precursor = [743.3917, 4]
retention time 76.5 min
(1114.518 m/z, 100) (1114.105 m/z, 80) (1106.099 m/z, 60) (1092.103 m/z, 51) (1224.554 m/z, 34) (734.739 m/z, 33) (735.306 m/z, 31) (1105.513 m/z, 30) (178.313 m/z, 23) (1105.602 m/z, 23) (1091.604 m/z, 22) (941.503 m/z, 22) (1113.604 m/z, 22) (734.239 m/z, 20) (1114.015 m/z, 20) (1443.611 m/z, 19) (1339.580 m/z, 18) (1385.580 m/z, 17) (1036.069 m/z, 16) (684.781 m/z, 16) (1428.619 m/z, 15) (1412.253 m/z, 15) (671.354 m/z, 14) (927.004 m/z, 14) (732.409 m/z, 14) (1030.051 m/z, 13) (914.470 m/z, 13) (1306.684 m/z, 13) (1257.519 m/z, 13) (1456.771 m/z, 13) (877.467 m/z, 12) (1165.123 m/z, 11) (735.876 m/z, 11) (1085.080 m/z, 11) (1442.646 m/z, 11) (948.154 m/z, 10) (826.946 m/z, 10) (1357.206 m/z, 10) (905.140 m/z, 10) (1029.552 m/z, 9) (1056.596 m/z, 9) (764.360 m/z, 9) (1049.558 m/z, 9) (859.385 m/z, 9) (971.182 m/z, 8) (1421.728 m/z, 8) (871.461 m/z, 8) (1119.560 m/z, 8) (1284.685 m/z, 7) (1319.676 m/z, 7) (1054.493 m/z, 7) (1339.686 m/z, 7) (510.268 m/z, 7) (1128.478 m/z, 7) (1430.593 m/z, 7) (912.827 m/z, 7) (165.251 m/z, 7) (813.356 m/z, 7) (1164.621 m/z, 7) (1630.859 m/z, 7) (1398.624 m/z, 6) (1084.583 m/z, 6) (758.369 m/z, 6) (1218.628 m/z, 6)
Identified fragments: 671.354 c11++; 758.369 c7; 826.946 c14++; 877.467 c15++; 914.470 c8; 927.004 c16++; 941.503 c25+++; 1029.552 z18++; 1030.051 z18++ 13C; 1119.560 z10; 1164.621 z20++; 1165.123 z20++ 13C; 1218.628 z11; 1319.676 z12; 1630.859 z15
Ranked matches:
1) IETDPANRDRRTPITVVKQGFEPPSF [0.90]
Molecular formula: C131H208N38O41 | Intensity explained: 15% | Residues the ladder does not order: I1-A6, D9-R11, T12-I14, V17-S25

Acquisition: Sample from Homo sapiens. Sample details: method: Orbitrap Fusion Lumos, chymotrypsin digest, EThcD. Peptides were produced with chymotrypsin as the protease. The technique used to fragment the peptides was EThcD.